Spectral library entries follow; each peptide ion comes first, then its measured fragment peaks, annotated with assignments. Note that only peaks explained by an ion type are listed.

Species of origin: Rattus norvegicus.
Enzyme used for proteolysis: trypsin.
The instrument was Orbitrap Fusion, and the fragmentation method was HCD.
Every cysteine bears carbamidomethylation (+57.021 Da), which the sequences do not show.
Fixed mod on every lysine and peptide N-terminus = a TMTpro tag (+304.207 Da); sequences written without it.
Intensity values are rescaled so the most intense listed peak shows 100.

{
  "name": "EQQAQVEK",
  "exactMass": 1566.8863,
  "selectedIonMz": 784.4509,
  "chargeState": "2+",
  "data": [[200.103, 5, "internal QA"], [257.124, 7, "internal QQ"], [305.214, 52, "cleaved tag"], [328.161, 7, "internal QQA"], [406.262, 29, "a1"], [434.257, 100, "b1"], [451.320, 90, "y1"], [534.320, 14, "a2"], [562.316, 44, "b2"], [562.351, 13, "y2-H2O"], [580.362, 56, "y2"], [662.379, 19, "a3"], [679.431, 35, "y3"], [690.374, 70, "b3"], [733.414, 8, "a4"], [743.400, 3, "b4-H2O"], [761.411, 53, "b4"], [775.939, 5, "prec-NH3++"], [789.475, 9, "y4-H2O"], [790.461, 10, "y4-NH3"], [807.490, 18, "y4"], [861.473, 11, "a5"], [872.439, 6, "b5-NH3"], [878.527, 24, "y5"], [889.470, 69, "b5"], [960.540, 7, "a6"], [988.536, 27, "b6"], [1006.580, 6, "y6"], [1117.576, 20, "b7"], [1134.635, 6, "y7"]]
}
Probability: 0.99

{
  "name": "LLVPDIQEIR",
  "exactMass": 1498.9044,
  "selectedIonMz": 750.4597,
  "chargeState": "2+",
  "data": [[157.108, 2, "y1-H2O"], [158.092, 9, "y1-NH3"], [175.119, 29, "y1"], [213.087, 12, "internal PD"], [240.098, 2, "internal QE-H2O"], [242.150, 7, "internal IQ"], [258.108, 6, "internal QE"], [271.176, 7, "y2-NH3"], [288.203, 50, "y2"], [305.214, 22, "cleaved tag"], [312.155, 2, "internal VPD"], [326.171, 9, "internal PDI"], [353.182, 3, "internal IQE-H2O"], [371.192, 9, "internal IQE"], [390.303, 21, "a1"], [400.219, 1, "y3-NH3"], [417.246, 2, "y3"], [418.298, 52, "b1"], [454.229, 11, "internal PDIQ"], [484.276, 2, "internal IQEI"], [503.388, 4, "a2"], [528.277, 2, "y4-NH3"], [531.382, 46, "b2"], [545.305, 5, "y4"], [583.272, 10, "internal PDIQE"], [602.456, 5, "a3"], [630.451, 38, "b3"], [641.362, 2, "y5-NH3"], [658.388, 100, "y5"], [696.355, 5, "internal PDIQEI"], [756.389, 3, "y6-NH3"], [773.416, 3, "y6"], [842.531, 12, "b5"], [853.441, 7, "y7-NH3"], [870.468, 21, "y7"], [955.614, 2, "b6"], [969.537, 8, "y8"], [1082.620, 10, "y9"]]
}
Probability: 0.99